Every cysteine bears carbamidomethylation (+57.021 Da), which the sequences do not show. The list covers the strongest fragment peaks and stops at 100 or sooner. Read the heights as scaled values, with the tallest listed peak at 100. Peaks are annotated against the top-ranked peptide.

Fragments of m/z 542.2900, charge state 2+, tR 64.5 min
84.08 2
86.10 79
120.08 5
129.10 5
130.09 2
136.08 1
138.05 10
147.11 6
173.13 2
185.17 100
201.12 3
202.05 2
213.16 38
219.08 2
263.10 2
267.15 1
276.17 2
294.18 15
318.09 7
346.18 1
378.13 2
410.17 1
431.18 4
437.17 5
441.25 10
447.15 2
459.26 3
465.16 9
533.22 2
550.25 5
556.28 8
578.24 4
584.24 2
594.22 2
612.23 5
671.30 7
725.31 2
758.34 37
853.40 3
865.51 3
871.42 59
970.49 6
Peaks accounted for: y1+ +K 147.11 | y2+ +F 294.18 | y3+ +F 441.25 | y4+ +D 556.28 | y5+ +D 671.30 | y6+ +S 758.34 | y7+ +I 871.42 | y8+ +V 970.49 | b2+ +LV 213.16 | y1-H2O+ 129.10 | y1-NH3+ 130.09 | y2-H2O+ 276.17 | y7-H2O+ 853.40 | a2+ 185.17 | internal IS-CO 173.13 | internal IS 201.12 | internal DF 263.10 | internal SDD 318.09 | internal DDF 378.13 | internal DFF 410.17 | internal ISDD 431.18 | internal SDDF 465.16 | immonium K-NH3 84.08 | immonium L/I 86.10 | immonium F 120.08
Best candidate: LVISDDFFK
Reliability: 99%
Lower-ranked matches: nothing close
Molecular formula: C52H78N10O15; Calculated monoisotopic mass: 1082.5648 Da; Cleavages seen: 8 of 8; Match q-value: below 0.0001; Stretches of unproven order: none

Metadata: Organism: Sordaria macrospora. Sample conditions: strain: R19027 (wild type); genotype: wild type; genome: PRJNA391581; material: mycelium; time: 7 days; medium: BMM liquid medium; method: trypsin digestion, pH 8. Protease for the digest: trypsin.